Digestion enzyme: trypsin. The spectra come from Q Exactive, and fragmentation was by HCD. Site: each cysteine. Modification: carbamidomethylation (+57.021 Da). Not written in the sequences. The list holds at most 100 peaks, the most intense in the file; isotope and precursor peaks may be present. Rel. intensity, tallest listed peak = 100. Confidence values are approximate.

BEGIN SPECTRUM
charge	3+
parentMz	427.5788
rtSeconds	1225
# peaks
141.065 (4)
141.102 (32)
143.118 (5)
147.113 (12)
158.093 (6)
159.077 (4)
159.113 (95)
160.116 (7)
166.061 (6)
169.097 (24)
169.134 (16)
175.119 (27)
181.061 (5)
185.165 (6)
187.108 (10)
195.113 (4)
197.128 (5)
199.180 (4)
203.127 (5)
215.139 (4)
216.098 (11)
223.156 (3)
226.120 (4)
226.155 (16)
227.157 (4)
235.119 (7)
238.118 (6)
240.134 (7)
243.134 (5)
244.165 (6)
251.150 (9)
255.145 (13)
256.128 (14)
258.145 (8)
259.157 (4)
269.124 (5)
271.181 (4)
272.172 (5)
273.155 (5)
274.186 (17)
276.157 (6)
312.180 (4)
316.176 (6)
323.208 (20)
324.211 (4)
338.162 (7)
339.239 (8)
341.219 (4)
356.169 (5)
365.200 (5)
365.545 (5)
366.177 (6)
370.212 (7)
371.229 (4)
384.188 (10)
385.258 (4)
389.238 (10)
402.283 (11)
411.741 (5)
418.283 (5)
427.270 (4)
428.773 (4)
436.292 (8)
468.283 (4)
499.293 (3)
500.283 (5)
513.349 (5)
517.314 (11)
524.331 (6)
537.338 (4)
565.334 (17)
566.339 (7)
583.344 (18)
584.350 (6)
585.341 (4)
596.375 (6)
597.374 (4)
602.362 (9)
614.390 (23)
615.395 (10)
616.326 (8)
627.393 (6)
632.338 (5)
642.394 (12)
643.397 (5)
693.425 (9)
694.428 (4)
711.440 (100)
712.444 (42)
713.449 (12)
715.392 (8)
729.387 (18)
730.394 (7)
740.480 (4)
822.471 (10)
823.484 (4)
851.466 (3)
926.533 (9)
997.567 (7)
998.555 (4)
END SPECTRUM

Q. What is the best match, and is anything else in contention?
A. SVPASQPPKLEK [99%]

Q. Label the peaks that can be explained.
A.
y1	147.11
y2	276.16
y3	389.24
y5	614.39
y6	711.44
y8	926.53
y9	997.57
y9²⁺	499.29
y10³⁺	365.55
b2	187.11
y2-H2O	258.15
y3-H2O	371.23
y5-H2O	596.38
y6-H2O	693.43
y7-NH3	822.47
y7-NH3²⁺	411.74
b2-H2O	169.10
a2	159.11
int PAS-H2O	238.12
int PAS	256.13
int PPK	323.21
int PKL	339.24
int PASQ	384.19
int PPKL	436.29
int PKLE	468.28
int PPKLE	565.33
a2 M+1	160.12
int PPK M+1	324.21
int PPKLE M+1	566.34
y5-H2O M+1	597.37
y5 M+1	615.40
y6-H2O M+1	694.43
y6 M+1	712.44
y6 M+2	713.45